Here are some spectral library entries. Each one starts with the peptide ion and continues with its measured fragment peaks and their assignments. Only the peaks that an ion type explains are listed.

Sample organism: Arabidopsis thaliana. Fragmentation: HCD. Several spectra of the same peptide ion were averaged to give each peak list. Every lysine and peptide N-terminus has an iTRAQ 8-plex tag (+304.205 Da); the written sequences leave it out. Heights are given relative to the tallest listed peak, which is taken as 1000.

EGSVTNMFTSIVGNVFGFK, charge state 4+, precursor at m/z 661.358
104.052;267 (Imm-M),
271.138;247 (internal VGN),
434.252;628 (b1),
451.314;1000 (y1),
578.306;724 (b3),
598.378;411 (y2),
655.395;459 (y3),
892.461;994 (b6),
1570.798;227 (b12)
Reliability: 99%

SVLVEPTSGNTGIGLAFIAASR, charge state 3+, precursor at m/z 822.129
175.118;458 (y1),
242.149;159 (internal GLA),
392.241;286 (b1),
404.227;179 (y4),
473.296;252 (b2-H2O),
491.306;549 (b2),
604.392;1000 (b3),
703.462;636 (b4),
735.411;366 (y7),
832.505;773 (b5),
848.498;158 (y8),
905.516;582 (y9),
1075.616;166 (y11)
Reliability: 99%